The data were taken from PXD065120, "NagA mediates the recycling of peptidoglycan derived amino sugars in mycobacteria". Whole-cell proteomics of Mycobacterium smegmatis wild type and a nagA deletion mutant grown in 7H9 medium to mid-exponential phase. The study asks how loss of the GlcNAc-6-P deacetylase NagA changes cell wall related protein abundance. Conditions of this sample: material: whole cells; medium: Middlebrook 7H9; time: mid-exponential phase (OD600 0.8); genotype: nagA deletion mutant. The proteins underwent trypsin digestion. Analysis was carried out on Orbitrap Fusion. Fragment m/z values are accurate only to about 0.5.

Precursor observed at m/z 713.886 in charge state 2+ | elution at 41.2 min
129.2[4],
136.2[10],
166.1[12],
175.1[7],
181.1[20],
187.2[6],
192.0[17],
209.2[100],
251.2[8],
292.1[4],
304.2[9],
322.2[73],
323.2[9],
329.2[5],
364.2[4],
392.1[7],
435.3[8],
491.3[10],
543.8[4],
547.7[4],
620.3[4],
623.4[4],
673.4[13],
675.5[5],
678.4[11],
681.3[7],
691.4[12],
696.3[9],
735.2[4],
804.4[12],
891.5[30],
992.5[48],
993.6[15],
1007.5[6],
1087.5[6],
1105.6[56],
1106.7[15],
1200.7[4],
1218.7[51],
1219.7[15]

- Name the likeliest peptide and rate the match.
  AHLLTSLAEASSAR, secure

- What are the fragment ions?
  y(1) (175.1), a(2) (181.1), b(2)-NH3 (192.0), b(2) (209.2), b(3)-H2O (304.2), b(3) (322.2), b(4) (435.3), y(5) (491.3), b(11)^2 (547.7), y(6) (620.3), b(6) (623.4), y(13)^2 (678.4), y(7) (691.4), y(8) (804.4), y(9) (891.5), y(10) (992.5), y(10) isotope (993.6), b(10) (1007.5), y(11)-H2O (1087.5), y(11) (1105.6), y(11) isotope (1106.7), y(12)-H2O (1200.7), y(12) (1218.7), y(12) isotope (1219.7)

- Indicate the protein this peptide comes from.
  Aminotransferase/cysteine desulfurase (MSMEI_6196, I7GAN2), residues 88 to 101.

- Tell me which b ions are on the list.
  b2, b3, b4, b6, b10 and b11.